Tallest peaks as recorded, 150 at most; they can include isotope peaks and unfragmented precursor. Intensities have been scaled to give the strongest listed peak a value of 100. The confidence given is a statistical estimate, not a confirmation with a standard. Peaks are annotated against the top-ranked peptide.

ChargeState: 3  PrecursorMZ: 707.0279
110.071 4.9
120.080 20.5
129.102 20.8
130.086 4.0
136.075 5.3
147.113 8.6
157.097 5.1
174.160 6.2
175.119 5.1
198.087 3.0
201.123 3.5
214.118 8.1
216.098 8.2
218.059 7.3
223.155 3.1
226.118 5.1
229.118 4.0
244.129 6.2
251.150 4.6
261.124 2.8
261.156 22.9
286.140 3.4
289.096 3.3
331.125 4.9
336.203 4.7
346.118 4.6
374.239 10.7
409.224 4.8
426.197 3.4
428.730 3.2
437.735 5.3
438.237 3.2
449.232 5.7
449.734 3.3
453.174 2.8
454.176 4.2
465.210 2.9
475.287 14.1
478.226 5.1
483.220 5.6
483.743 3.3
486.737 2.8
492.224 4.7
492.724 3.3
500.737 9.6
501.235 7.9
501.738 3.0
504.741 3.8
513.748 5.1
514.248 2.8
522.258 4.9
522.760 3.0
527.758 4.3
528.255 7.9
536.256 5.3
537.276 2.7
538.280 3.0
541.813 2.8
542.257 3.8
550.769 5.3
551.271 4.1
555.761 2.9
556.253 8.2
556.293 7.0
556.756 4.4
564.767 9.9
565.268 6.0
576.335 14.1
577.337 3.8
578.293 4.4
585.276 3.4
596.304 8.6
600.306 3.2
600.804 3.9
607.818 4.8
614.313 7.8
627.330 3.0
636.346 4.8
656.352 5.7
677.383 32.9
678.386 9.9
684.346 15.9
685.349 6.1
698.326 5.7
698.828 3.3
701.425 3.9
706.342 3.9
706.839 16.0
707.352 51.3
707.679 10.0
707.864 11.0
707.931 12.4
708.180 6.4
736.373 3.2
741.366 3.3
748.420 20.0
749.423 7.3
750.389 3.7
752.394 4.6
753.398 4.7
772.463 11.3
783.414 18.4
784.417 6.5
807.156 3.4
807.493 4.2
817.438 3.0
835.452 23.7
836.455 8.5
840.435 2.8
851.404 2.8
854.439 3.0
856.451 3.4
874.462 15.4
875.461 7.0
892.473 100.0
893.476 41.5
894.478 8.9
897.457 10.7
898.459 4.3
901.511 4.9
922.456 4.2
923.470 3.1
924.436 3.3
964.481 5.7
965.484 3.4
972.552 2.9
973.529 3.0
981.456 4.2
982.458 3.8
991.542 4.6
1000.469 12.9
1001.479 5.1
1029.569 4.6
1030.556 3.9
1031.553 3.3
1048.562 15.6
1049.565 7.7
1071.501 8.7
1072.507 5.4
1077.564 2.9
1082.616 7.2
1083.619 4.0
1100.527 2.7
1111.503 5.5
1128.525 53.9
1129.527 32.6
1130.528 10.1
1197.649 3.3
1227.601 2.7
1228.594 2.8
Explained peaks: y9 (892.473), b12 (1128.525), y9+i (893.476), y6 (677.383), b12+i (1129.527), y8 (835.452), y2 (261.156), y1-H2O (129.102), imm F (120.080), y7 (748.420), b8 (783.414), y11 (1048.562), y9-H2O (874.462), y5 (576.335), y4 (475.287), b10 (1000.469), b9 (897.457), y3 (374.239), b12+2i (1130.528), b12^2 (564.767), y6+i (678.386), b10^2 (500.737), y9+2i (894.478), b11 (1071.501), y1 (147.113), y8+i (836.455), b12-NH3^2 (556.253), internal GSA (216.098), internal GGV (214.118), b10^2+i (501.235), y11+i (1049.565), internal NC (218.059), y7+i (749.423), y9-H2O+i (875.461), b8+i (784.417), y2-NH3 (244.129), b12^2+i (565.268), b9^2 (449.232), b12-NH3 (1111.503), b11+i (1072.507), b11^2 (536.256), y9-H2O^2 (437.735), b10+i (1001.479), internal GV (157.097), imm H (110.071), y8-H2O^2 (409.224), b10-NH3^2 (492.224), y10 (991.542), internal NCAG (346.118), b12-NH3^2+i (556.756), b9+i (898.459), y1-NH3 (130.086), y11-H2O (1030.556), y5+i (577.337), internal NCA (289.096), b10-NH3^2+i (492.724), y11-H2O+i (1031.553), b9^2+i (449.734), y9-H2O^2+i (438.237), y10-H2O (973.529), b10^2+2i (501.738), y8-H2O (817.438), internal GSA-H2O (198.087), b12-H2O^2 (555.761), b13+i (1228.594), b13 (1227.601), a12 (1100.527)
Proposed sequence: FGGVH[+15.9949]GVINCAGVGSATTTINK (prob. 0.65)

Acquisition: The study asks whether two mirusvirus-like genomic elements in the marine protist Aurantiochytrium limacinum, an episome (AurliV-1) and a chromosomal integrant (AurliV-2), are expressed and produce virions. Proteomes of cells grown in standard medium and under starvation were compared by label-free DDA and DIA LC-MS/MS to detect and quantify viral proteins. Sample details: organism: Aurantiochytrium limacinum; strain: ATCC MYA-1381. The proteins had been digested by trypsin. For these measurements the instrument was Orbitrap Fusion Lumos and fragmentation was done by HCD.